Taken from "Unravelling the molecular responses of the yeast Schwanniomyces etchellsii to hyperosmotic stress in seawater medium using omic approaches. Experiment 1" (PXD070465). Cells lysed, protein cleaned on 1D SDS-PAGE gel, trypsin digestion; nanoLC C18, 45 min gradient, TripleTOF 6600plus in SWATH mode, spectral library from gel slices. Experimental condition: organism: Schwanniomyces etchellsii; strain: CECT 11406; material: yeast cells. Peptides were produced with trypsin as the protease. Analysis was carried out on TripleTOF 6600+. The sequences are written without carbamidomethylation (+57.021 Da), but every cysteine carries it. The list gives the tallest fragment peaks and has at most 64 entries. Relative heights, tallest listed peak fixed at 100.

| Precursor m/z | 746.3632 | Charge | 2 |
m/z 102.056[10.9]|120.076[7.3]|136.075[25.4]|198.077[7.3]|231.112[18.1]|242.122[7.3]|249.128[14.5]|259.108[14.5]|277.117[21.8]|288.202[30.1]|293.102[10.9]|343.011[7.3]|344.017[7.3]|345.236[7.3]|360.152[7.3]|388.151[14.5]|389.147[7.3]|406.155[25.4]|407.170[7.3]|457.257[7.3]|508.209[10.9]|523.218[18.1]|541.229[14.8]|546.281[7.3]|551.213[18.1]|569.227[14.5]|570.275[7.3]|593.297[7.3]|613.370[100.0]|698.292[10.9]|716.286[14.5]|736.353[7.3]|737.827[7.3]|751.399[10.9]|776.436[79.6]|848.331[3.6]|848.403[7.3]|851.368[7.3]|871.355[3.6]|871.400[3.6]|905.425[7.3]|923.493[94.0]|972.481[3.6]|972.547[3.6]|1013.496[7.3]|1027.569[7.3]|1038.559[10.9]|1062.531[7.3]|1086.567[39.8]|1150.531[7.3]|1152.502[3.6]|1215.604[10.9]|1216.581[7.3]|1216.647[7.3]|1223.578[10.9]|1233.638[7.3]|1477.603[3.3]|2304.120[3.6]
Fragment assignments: 613.370 -> y5; 923.493 -> y7; 776.436 -> y6; 1086.567 -> y8; 288.202 -> y2; 136.075 -> immonium Y; 406.155 -> b3; 277.117 -> b2; 551.213 -> b4-H2O; 541.229 -> a4; 249.128 -> a2; 259.108 -> b2-H2O; 388.151 -> b3-H2O; 569.227 -> b4; 716.286 -> b5; 102.056 -> a1; 698.292 -> b5-H2O; 1215.604 -> y9
Suggested sequence: EFEYFYPLDIR - 0.99
PTMs: none; Elemental formula: C73H98N14O20; Backbone bonds with an ion: 6 of 10; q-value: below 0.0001